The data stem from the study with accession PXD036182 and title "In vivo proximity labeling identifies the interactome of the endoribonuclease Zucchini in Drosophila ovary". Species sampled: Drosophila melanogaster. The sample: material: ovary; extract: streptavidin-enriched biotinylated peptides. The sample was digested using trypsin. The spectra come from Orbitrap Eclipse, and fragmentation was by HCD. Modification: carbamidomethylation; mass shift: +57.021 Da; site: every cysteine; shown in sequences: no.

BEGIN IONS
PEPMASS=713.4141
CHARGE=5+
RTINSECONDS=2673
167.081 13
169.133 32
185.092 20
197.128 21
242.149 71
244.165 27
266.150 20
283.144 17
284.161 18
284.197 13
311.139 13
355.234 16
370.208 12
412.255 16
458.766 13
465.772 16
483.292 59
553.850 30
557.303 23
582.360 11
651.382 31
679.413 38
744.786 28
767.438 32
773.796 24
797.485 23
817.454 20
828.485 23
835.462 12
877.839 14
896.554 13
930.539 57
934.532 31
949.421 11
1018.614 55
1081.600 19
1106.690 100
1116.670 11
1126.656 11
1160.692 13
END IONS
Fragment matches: 244.165 y2 +PK | 412.255 y4 +PA | 582.360 y6 +VA | 797.485 y8 +SK | 896.554 y9 +V | 1106.690 y11 +PL | 553.850 y11^2 | 1018.614 y19^2 | 679.413 y19^3 | 1116.670 y21^2 +PV | 744.786 y21^3 | 773.796 y22^3 +S | 242.149 b2 +IQ | 355.234 b3 +L | 483.292 b4 +Q | 651.382 b6 +PA | 835.462 b8 +PS | 934.532 b9 +V | 1081.600 b10 +F | 817.454 b8-18 | 167.081 internal-PS-18 | 169.133 internal-PV-28 | 185.092 internal-PS | 197.128 internal-PV | 266.150 internal-PAP | 283.144 internal-FY-28 | 284.161 internal-PSV | 311.139 internal-FY | 370.208 internal-QLQ
Top hit: IQLQPAPSVFYSPVPSYKKQVVPLVSKVAPAPK (99%)
Molecular formula: C170H272N40O43
Theoretical neutral mass: 3562.0327 Da
Error: +0.4 ppm
Matched intensity: 78%
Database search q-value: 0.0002
Stretches of unproven order: I1-Q2, P5-A6, P7-S8, P13-V14, P15-V22, P23-L24, S26-K27, V28-A29, P30-A31, P32-K33